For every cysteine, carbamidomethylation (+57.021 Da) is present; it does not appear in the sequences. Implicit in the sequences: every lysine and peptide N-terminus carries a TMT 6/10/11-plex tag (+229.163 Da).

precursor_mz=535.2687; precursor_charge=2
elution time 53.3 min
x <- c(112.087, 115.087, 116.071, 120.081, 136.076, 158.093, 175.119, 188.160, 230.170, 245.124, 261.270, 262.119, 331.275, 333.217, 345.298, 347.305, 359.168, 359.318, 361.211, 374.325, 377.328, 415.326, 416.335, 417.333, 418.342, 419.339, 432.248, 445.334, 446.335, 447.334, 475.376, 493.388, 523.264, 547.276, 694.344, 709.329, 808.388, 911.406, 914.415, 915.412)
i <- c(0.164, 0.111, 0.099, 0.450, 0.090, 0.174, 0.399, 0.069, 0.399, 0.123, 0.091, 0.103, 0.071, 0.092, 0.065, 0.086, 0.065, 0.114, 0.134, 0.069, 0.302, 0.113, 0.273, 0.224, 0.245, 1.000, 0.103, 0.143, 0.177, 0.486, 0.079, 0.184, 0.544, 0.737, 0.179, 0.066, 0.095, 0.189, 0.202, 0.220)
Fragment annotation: y1 at 175.119 | y4 at 523.264 | y6 at 709.329 | b1 at 361.211 | b2 at 432.248 | b3 at 547.276 | b4 at 694.344 | b5 at 808.388 | y1-NH3 at 158.093 | y2-NH3 at 245.124 | y3-NH3 at 359.168 | a1 at 333.217 | imm. R-NH3 at 112.087 | imm. F at 120.081 | cleaved tag at 230.170
Best hit: MADFNSR - 0.99
PTMs: only the fixed ones | Formula: C42[13C]4H73N12[15N]O14S | Mass error: +0.3 ppm | Share of listed intensity explained: 44% | Bonds covered: 6 of 6 | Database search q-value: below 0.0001 | Measured neutral mass: 1068.523 Da | Residues the ladder does not order: none

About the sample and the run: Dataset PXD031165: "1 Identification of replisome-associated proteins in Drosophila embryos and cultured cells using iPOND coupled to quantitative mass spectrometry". The sample is from Drosophila melanogaster. The sample: extract: iPOND streptavidin pull-down of EdU-labelled nascent chromatin; multiplexed conditions: EdU pulse and thymidine chase replicates. enzyme=trypsin. Fragmentation used: HCD.